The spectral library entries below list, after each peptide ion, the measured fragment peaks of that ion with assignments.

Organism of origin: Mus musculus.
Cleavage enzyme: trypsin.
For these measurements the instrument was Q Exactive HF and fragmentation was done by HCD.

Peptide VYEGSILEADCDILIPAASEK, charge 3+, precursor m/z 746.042
mass = 602.315 | y = 100 | ann = y6
mass = 715.400 | y = 30 | ann = y7
mass = 828.484 | y = 26 | ann = y8
mass = 301.661 | y = 16 | ann = y6^2
mass = 235.144 | y = 12 | ann = a2
mass = 136.076 | y = 11 | ann = imm(Y)
mass = 240.134 | y = 9 | ann = PAA internal
mass = 363.188 | y = 9 | ann = y3
mass = 434.225 | y = 9 | ann = y4
mass = 1295.549 | y = 8 | ann = b12
mass = 631.309 | y = 8 | ann = b6-H2O
mass = 263.139 | y = 7 | ann = b2
mass = 649.322 | y = 7 | ann = b6
mass = 456.208 | y = 6 | ann = PAASE internal
mass = 505.264 | y = 6 | ann = y5
mass = 199.180 | y = 6 | ann = IL-CO internal
mass = 169.097 | y = 6 | ann = PA internal
mass = 584.304 | y = 6 | ann = y6-H2O
mass = 405.108 | y = 6 | ann = ADCD internal
mass = 891.447 | y = 5 | ann = b8
mass = 762.408 | y = 5 | ann = b7
mass = 647.234 | y = 5
mass = 327.166 | y = 5 | ann = PAAS internal
mass = 147.113 | y = 5 | ann = y1
mass = 227.175 | y = 4 | ann = IL internal
mass = 201.123 | y = 4 | ann = SI internal
mass = 334.071 | y = 4 | ann = DCD internal
mass = 243.134 | y = 4 | ann = LE internal
mass = 873.427 | y = 4 | ann = b8-H2O
mass = 102.055 | y = 4 | ann = imm(E)
mass = 187.071 | y = 4 | ann = EG internal
mass = 129.102 | y = 4 | ann = y1-H2O
mass = 744.395 | y = 4 | ann = b7-H2O
mass = 760.324 | y = 4
mass = 350.134 | y = 3 | ann = YEG internal
mass = 120.081 | y = 3
mass = 438.199 | y = 3
mass = 518.223 | y = 3 | ann = b5-H2O
mass = 534.150 | y = 3
mass = 962.484 | y = 3 | ann = b9
mass = 258.144 | y = 3 | ann = y2-H2O
mass = 941.571 | y = 3 | ann = y9
mass = 369.177 | y = 3
mass = 293.113 | y = 3 | ann = YE internal
mass = 482.261 | y = 3
mass = 474.219 | y = 3
mass = 621.325 | y = 2 | ann = a6
mass = 298.104 | y = 2 | ann = EAD-H2O internal
mass = 141.102 | y = 2 | ann = PA-CO internal
mass = 532.241 | y = 2
mass = 219.043 | y = 2 | ann = DC internal
mass = 536.234 | y = 2 | ann = b5
mass = 419.161 | y = 2
mass = 1056.599 | y = 2 | ann = y10
mass = 1077.503 | y = 2 | ann = b10
mass = 276.155 | y = 2 | ann = y2
mass = 429.199 | y = 2 | ann = LEAD internal
mass = 342.204 | y = 2 | ann = DIL internal
mass = 130.086 | y = 2 | ann = y1-NH3
mass = 392.184 | y = 2 | ann = b3
mass = 500.273 | y = 2
mass = 309.155 | y = 2
mass = 697.391 | y = 2 | ann = y7-H2O
mass = 229.118 | y = 2 | ann = DI internal
mass = 516.142 | y = 2
mass = 332.127 | y = 2 | ann = CDI internal
mass = 316.113 | y = 2 | ann = EAD internal
mass = 353.218 | y = 2 | ann = IPAA internal
mass = 611.304 | y = 2
mass = 734.411 | y = 2 | ann = a7
mass = 428.214 | y = 2
mass = 449.203 | y = 2 | ann = b4
mass = 367.162 | y = 2
mass = 468.245 | y = 2
mass = 256.092 | y = 1 | ann = EGS-H2O internal
mass = 1408.641 | y = 1 | ann = b13
mass = 1033.410 | y = 1
mass = 358.204 | y = 1 | ann = y7^2
mass = 663.340 | y = 1
mass = 550.250 | y = 1
mass = 416.214 | y = 1 | ann = y4-H2O
mass = 215.139 | y = 1 | ann = LE-CO internal
mass = 792.376 | y = 1
mass = 645.325 | y = 1
mass = 629.214 | y = 1
mass = 863.431 | y = 1
mass = 447.154 | y = 1 | ann = DCDI internal
mass = 1159.606 | y = 1 | ann = y11
mass = 1277.536 | y = 1 | ann = b12-H2O
mass = 445.214 | y = 1 | ann = CDIL internal
mass = 1031.594 | y = 1
mass = 587.299 | y = 1
mass = 387.188 | y = 1 | ann = EGSI internal
mass = 560.238 | y = 1
mass = 569.293 | y = 1
mass = 290.081 | y = 1 | ann = ADC internal
mass = 586.290 | y = 1
mass = 274.104 | y = 1 | ann = EGS internal
mass = 110.072 | y = 1
mass = 729.471 | y = 1
How sure: 99%